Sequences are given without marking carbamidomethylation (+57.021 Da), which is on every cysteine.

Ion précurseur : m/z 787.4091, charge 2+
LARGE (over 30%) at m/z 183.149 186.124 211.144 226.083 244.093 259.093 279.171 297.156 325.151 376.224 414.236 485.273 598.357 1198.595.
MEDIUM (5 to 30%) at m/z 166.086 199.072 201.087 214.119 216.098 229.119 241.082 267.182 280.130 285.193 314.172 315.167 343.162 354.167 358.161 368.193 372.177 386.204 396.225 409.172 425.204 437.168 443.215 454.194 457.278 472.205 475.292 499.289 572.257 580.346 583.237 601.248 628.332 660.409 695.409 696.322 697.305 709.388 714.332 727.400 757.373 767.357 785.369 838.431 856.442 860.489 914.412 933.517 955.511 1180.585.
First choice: ENVEELAEGKVPLF
Match confidence: confident, 99%
Mods: none
Formula: C71H112N16O24
Intensity explained: 71%
Bond coverage: 11 of 13
Source protein: mRNA cap guanine-N(7) methyltransferase (tag-72, Q9XVS1)
Location: 201-214
Precursor neutral mass: 1572.804 Da
Order not shown by the fragments: E1-N2, G9-K10
Identified fragments:
| m/z | ion |
|---|---|
| 166.086 | y1 |
| 183.149 | int. PL-CO |
| 186.124 | int. GK |
| 201.087 | int. AE |
| 211.144 | int. PL |
| 214.119 | int. NV |
| 216.098 | a2 |
| 226.083 | b2-H2O |
| 229.119 | int. VE |
| 241.082 | int. EE-H2O |
| 244.093 | b2 |
| 259.093 | int. EE |
| 279.171 | y2 |
| 285.193 | int. GKV |
| 314.172 | int. ELA |
| 315.167 | a3 |
| 325.151 | b3-H2O |
| 343.162 | b3 |
| 354.167 | int. EEL-H2O |
| 358.161 | int. VEE |
| 372.177 | int. EEL |
| 376.224 | y3 |
| 386.204 | int. AEGK |
| 414.236 | int. EGKV |
| 443.215 | int. EELA |
| 454.194 | b4-H2O |
| 457.278 | y4-H2O |
| 472.205 | b4 |
| 475.292 | y4 |
| 583.237 | b5-H2O |
| 601.248 | b5 |
| 660.409 | y6 |
| 696.322 | b6-H2O |
| 697.305 | b6-NH3 |
| 714.332 | b6 |
| 757.373 | a7 |
| 767.357 | b7-H2O |
| 785.369 | b7 |
| 860.489 | y8 |
| 914.412 | b8 |
| 1180.585 | b11-H2O |
| 1198.595 | b11 |

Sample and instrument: The specimen is from Caenorhabditis elegans. Sample conditions: strain: syp-4::ha(ie29); gfp::cosa-1(meIs8); genotype: HA-tagged SYP-4, GFP-tagged COSA-1; material: meiotic nuclei from germline; time: young adult (48 hours after L1); medium: peptone-enriched nematode growth medium with E. coli OP50; treatment: bait: anti-HA antibody (SYP-4::HA); extract: anti-HA immunoprecipitation, in-gel digestion. Protein digestion was performed with chymotrypsin.